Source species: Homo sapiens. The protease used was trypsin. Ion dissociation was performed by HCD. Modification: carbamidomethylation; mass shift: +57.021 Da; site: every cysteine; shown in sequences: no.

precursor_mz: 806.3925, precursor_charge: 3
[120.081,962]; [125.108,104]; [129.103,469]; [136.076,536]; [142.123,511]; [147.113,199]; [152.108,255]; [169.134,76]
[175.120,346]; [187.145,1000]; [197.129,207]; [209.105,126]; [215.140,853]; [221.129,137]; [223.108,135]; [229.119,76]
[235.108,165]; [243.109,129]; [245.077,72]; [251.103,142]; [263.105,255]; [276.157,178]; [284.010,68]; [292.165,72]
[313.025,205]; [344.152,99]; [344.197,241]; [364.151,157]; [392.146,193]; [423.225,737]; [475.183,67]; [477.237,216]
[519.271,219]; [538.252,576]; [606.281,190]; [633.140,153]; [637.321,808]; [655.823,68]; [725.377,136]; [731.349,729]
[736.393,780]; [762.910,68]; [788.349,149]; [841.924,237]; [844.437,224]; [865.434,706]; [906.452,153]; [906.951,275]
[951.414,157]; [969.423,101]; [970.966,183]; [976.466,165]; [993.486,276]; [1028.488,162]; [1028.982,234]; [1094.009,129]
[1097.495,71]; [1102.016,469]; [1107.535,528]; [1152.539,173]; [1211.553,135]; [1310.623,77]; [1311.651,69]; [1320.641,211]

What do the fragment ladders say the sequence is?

Precursor m/z 806.3925 at 3+ works out to 2416.156 Da neutral mass.

From a start of water plus a proton (19.018), the y ions read from the C-terminal end:
y1 147.113: +128.095 = K
y2 276.157: +129.044 = E
y3 423.225: +147.068 = F
y4 538.252: +115.027 = D
y5 637.321: +99.069 = V
y6 736.393: +99.072 = V
y7 865.434: +129.041 = E
y8 993.486: +128.052 = Q
y9 1107.535: +114.049 = N
y11 1320.641: +213.106 = a gap that fits G + R, or N + V (order open)
From the end of the y ladder to the whole peptide (MH+): 1096.52 = a stretch that the mass alone does not identify

b ladder, starting at 1.007 for a proton, read from the N-terminus:
b2 215.140: +214.133 = a gap that fits L/I + T (order open)
b4 477.237: +262.097 = a gap that fits D + F, or M + M (order open)
b5 606.281: +129.044 = E
b ion 969.423: +363.142 = a stretch that the mass alone does not identify
b ion 1211.553: +242.130 = a gap that fits E + L/I, or K + N (order open)
b ion 1310.623: +99.070 = V

The complement of y 1320.641 lies 128.11 from b 969.423: K
The complement of y 1320.641 lies 114.02 from b 1211.553: N

Together the steps give [214.133 Da][262.097 Da]E[363.142 Da]KNVNQEVVDFEK, with each open stretch written as its mass.

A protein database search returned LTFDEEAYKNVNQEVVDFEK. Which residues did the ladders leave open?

Gap 214.133 -> LT (214.132)
Gap 262.097 -> FD (262.095)
Gap 363.142 -> EAY (363.143)
Whole peptide: calculated 2416.143 Da, measured 2416.156.

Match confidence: 99%
Marked peaks: {"120.081": "imm F", "129.103": "y1-H2O", "136.076": "imm Y", "147.113": "y1", "187.145": "a2", "197.129": "b2-H2O", "215.140": "b2", "229.119": "EV internal", "235.108": "AY internal", "243.109": "NQ internal", "245.077": "DE internal", "263.105": "FD internal", "276.157": "y2", "292.165": "YK internal", "344.197": "b3-H2O", "364.151": "TFD internal", "392.146": "FDE internal", "423.225": "y3", "477.237": "b4", "538.252": "y4", "606.281": "b5", "637.321": "y5", "655.823": "b11 2+", "736.393": "y6", "788.349": "b7-H2O", "841.924": "y14 2+", "865.434": "y7", "906.452": "y15 2+", "906.951": "y15 2+ M+1", "951.414": "b8-H2O", "969.423": "b8", "970.966": "y16 2+", "976.466": "y8-NH3", "993.486": "y8", "1028.488": "y17 2+", "1028.982": "y17 2+ M+1", "1102.016": "y18 2+", "1107.535": "y9", "1152.539": "y19 2+", "1211.553": "b10", "1310.623": "b11", "1320.641": "y11"}